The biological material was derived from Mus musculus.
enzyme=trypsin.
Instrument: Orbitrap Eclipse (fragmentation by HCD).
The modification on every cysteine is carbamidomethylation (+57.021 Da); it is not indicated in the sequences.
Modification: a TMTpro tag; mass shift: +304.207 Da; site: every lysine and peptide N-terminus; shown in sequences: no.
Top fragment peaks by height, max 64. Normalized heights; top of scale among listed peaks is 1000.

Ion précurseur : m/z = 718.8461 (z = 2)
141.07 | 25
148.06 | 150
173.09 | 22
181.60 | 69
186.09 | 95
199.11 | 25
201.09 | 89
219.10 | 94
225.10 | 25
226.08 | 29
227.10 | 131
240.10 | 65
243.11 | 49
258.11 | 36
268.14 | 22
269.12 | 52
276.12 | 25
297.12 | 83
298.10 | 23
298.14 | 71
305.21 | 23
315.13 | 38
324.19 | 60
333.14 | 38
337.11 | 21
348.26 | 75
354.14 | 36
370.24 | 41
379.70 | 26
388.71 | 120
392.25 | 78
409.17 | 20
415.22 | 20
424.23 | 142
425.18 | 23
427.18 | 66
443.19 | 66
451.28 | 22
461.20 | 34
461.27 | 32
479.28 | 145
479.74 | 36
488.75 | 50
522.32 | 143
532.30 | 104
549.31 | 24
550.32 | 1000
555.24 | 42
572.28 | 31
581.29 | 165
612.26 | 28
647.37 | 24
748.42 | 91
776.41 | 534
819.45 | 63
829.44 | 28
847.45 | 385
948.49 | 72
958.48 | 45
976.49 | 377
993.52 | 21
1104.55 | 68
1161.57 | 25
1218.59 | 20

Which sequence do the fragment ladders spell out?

Precursor m/z 718.8461 at 2+ works out to 1435.678 Da neutral mass.

Take water plus a proton (19.018) as the start and read the y series from the C-terminus:
y1 148.06: +129.04 = E
y2 219.10: +71.04 = A
y3 276.12: +57.02 = G
y4 333.14: +57.02 = G
y5 461.20: +128.06 = Q
The whole peptide (MH+) lies 975.48 above the last y ion, matching a gap, not read here

b series (read from the N-terminus; start 1.007, a proton):
b1 392.25: +391.24 = S with the terminal +304.21
b2 479.28: +87.03 = S
b3 550.32: +71.04 = A
b4 647.37: +97.05 = P
b5 776.41: +129.04 = E
b6 847.45: +71.04 = A
b7 976.49: +129.04 = E
b8 1104.55: +128.06 = Q
b9 1161.57: +57.02 = G
b10 1218.59: +57.02 = G
From the end of the b ladder to the whole peptide (MH+, less water): 200.08 = a gap that may be A + E (this step gives no order)

Peptide matched to the spectrum: SSAPEAEQGGAE, computed mass 1435.675 Da.

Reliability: 99%
Fragment annotation: y1 (148.06); int(QG) (186.09); int(PE-CO) (199.11); y2-H2O (201.09); y2 (219.10); int(PE) (227.10); int(QGG) (243.11); y3-H2O (258.11); y3 (276.12); int(APE) (298.14); cleaved tag (305.21); y4-H2O (315.13); y4 (333.14); b1 (392.25); int(PEAE) (427.18); y5-H2O (443.19); a2 (451.28); y5 (461.20); b2-H2O (461.27); b2 (479.28); a3 (522.32); b3-H2O (532.30); b3 (550.32); int(PEAEQ) (555.24); int(PEAEQG) (612.26); b4 (647.37); a5 (748.42); b5 (776.41); a6 (819.45); b6-H2O (829.44); b6 (847.45); a7 (948.49); b7-H2O (958.48); b7 (976.49); b8 (1104.55); b9 (1161.57); b10 (1218.59)